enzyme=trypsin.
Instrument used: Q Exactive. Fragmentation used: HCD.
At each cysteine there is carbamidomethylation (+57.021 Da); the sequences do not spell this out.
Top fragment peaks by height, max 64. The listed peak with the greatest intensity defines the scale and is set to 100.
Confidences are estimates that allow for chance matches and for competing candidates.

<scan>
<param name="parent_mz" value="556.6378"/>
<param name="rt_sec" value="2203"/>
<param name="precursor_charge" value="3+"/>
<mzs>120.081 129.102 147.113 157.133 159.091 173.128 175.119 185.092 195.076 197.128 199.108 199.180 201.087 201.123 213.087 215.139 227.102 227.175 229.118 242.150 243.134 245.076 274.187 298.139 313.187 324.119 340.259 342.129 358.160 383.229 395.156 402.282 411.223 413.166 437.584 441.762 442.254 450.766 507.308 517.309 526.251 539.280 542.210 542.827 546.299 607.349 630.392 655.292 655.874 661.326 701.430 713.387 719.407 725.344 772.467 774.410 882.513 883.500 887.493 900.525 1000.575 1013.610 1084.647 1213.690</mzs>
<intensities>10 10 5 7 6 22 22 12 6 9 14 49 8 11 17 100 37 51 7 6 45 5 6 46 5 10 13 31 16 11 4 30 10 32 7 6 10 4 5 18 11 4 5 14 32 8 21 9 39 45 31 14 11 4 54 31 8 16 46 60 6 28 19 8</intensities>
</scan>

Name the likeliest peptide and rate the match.
LEDPEAIQAALDKVR, secure, 99%

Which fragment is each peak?
175.12 [y1]; 185.09 [DP-CO internal]; 199.11 [PE-CO internal]; 201.09 [EA internal]; 201.12 [LD-CO internal]; 213.09 [DP internal]; 215.14 [a2]; 227.10 [PE internal]; 229.12 [LD internal]; 242.15 [IQ internal]; 243.13 [b2]; 245.08 [ED internal]; 274.19 [y2]; 298.14 [PEA internal]; 313.19 [AIQ internal]; 324.12 [EDP-H2O internal]; 342.13 [EDP internal]; 358.16 [b3]; 402.28 [y3]; 411.22 [PEAI internal]; 413.17 [DPEA internal]; 437.58 [y12+++]; 441.76 [y8-H2O++]; 442.25 [y8-NH3++]; 450.77 [y8++]; 507.31 [y9++]; 517.31 [y4]; 539.28 [PEAIQ internal]; 542.83 [y10++]; 607.35 [y11++]; 630.39 [y5]; 655.29 [b6]; 655.87 [y12++]; 701.43 [y6]; 713.39 [y13++]; 772.47 [y7]; 882.51 [y8-H2O]; 883.50 [y8-NH3]; 900.53 [y8]; 1013.61 [y9]; 1084.65 [y10]; 1213.69 [y11]
Probable second peptide in the scan: ILLIDGGGSLR, 2+, precursor 557.34. Ions: 227.18 [b2]; 340.26 [b3]; 546.30 [y6]; 661.33 [y7]; 774.41 [y8]; 887.49 [y9]; 1000.58 [y10]